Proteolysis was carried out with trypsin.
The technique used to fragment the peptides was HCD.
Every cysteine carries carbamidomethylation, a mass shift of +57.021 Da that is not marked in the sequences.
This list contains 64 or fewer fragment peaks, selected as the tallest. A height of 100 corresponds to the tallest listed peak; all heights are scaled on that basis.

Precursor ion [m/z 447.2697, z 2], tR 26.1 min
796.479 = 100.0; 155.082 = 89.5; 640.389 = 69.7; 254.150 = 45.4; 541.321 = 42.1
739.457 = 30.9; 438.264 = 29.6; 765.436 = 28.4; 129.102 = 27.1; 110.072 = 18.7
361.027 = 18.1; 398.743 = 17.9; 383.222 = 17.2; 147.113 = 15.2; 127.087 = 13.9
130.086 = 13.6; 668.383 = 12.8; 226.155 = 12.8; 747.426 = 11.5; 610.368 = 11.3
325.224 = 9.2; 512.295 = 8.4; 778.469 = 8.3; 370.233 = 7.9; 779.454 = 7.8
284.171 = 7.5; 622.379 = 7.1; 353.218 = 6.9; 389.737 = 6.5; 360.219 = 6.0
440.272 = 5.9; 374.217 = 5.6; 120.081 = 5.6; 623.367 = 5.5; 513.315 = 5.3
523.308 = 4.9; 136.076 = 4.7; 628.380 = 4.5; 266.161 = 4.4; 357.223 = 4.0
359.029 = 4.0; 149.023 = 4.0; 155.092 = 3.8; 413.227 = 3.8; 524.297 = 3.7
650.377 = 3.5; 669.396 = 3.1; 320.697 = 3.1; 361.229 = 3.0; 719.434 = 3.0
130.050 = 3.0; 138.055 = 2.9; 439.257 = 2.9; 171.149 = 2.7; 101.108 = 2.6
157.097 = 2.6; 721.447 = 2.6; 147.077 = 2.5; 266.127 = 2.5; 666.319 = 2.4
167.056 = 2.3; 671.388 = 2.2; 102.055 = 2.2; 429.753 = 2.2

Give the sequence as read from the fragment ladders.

Since the precursor at m/z 447.2697 has charge 2+, its neutral mass is 892.525 Da.

With water plus a proton (19.018) as the starting point, the y ladder from the C-terminus reads:
y1 147.113: +128.095 = K
y2 284.171: +137.058 = H
y3 440.272: +156.101 = R
y4 541.321: +101.049 = T
y5 640.389: +99.068 = V
y6 739.457: +99.068 = V
y7 796.479: +57.022 = G
Last y ion to whole peptide (MH+): 97.05 = P

The b series is read from the N-terminus and starts from a proton (1.007):
b2 155.082: +154.075 = a gap consistent with G + P
b3 254.150: +99.068 = V
b4 353.218: +99.068 = V
b6 610.368: +257.150 = a gap consistent with E + K, or R + T
b7 747.426: +137.058 = H
From the final b ion to the full peptide (MH+, water subtracted): 128.10 = K

This spectrum was matched to PGVVTRHK, which has a computed mass of 892.524 Da.

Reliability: 99%
Annotated peaks:
m/z 796.479: y7
m/z 155.082: b2
m/z 640.389: y5
m/z 254.150: b3
m/z 541.321: y4
m/z 739.457: y6
m/z 438.264: prec-H2O(2+)
m/z 129.102: y1-H2O
m/z 110.072: imm H
m/z 398.743: y7(2+)
m/z 147.113: y1
m/z 127.087: a2
m/z 130.086: y1-NH3
m/z 226.155: a3
m/z 747.426: b7
m/z 610.368: b6
m/z 325.224: a4
m/z 778.469: y7-H2O
m/z 370.233: y6(2+)
m/z 779.454: y7-NH3
m/z 284.171: y2
m/z 622.379: y5-H2O
m/z 353.218: b4
m/z 389.737: y7-H2O(2+)
m/z 440.272: y3
m/z 374.217: b7(2+)
m/z 623.367: y5-NH3
m/z 523.308: y4-H2O
m/z 266.161: y2-H2O
m/z 357.223: internal VTR
m/z 524.297: y4-NH3
m/z 320.697: y5(2+)
m/z 361.229: y6-H2O(2+)
m/z 719.434: a7
m/z 101.108: imm K
m/z 157.097: internal GV
m/z 721.447: y6-H2O